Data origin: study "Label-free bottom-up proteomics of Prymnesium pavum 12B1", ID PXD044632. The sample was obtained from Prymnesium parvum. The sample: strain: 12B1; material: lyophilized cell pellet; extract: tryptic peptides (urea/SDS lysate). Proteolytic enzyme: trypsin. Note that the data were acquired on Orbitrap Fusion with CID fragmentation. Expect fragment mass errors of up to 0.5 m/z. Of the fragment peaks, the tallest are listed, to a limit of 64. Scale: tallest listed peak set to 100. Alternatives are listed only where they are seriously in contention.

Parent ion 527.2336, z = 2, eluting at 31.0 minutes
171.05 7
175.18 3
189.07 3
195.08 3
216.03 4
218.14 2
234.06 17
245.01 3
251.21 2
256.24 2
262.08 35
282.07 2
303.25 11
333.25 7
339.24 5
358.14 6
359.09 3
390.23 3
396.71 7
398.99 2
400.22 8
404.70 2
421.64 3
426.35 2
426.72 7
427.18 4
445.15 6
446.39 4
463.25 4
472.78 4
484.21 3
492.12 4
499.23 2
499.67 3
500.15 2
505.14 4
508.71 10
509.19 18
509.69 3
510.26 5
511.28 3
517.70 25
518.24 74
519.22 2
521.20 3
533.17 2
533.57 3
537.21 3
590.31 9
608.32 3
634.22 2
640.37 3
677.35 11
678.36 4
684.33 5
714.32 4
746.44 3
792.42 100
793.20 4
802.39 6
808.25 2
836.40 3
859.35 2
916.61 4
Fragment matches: y8 = 792.42, p-H2O++ = 518.24, b2 = 262.08, a2 = 234.06, y7-H2O = 677.35, y6-H2O = 590.31, y3 = 333.25, y4 = 390.23, b8 = 836.40, y6 = 608.32, b5-H2O = 499.23, y2 = 218.14
Proposed peptide: C[Carbamidomethyl]TPSAFGDAK
Match probability: 99%
Other contenders: none
Modifications: carbamidomethylation on C1; Chemical formula: C44H68N12O16S; Calculated monoisotopic mass: 1052.4597 Da; Share of listed intensity explained: 53%; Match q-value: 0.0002; Source protein: Uncharacterized protein (AB1Y20_019832, A0AB34JW83)